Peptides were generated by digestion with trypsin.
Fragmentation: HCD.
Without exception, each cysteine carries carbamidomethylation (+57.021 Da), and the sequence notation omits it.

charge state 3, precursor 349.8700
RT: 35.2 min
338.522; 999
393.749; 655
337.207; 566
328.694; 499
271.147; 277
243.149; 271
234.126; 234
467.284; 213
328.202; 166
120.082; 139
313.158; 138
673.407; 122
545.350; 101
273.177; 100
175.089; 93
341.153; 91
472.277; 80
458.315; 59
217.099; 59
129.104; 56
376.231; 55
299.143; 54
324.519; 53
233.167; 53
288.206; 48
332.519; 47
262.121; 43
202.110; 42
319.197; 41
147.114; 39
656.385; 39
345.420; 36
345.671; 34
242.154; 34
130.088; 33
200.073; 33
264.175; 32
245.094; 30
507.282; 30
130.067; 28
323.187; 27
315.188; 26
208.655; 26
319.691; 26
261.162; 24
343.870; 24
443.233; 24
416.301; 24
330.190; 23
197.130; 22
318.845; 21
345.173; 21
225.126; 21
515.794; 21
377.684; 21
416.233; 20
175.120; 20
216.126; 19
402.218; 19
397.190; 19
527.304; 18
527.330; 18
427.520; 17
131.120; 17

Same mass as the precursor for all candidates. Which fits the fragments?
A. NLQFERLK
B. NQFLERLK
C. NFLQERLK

Candidate C. How many b and y ions does each candidate match? 6 for A, 6 for B and 10 for C.

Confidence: confident
Annotated peaks: F immonium at 120.08, y1-H2O at 129.10, y1-NH3 at 130.09, y1 at 147.11, y3++ at 208.66, FL-CO internal at 233.17, a2 at 234.13, LQ internal at 242.15, b2-NH3 at 245.09, FL internal at 261.16, b2 at 262.12, y4++ at 273.18, y5-H2O++ at 328.20, y5-NH3++ at 328.69, y5++ at 337.21, prec-H2O+++ at 343.87, y6++ at 393.75, y3 at 416.30, y7++ at 467.28, y4-H2O at 527.33, y4 at 545.35, y5-NH3 at 656.39, y5 at 673.41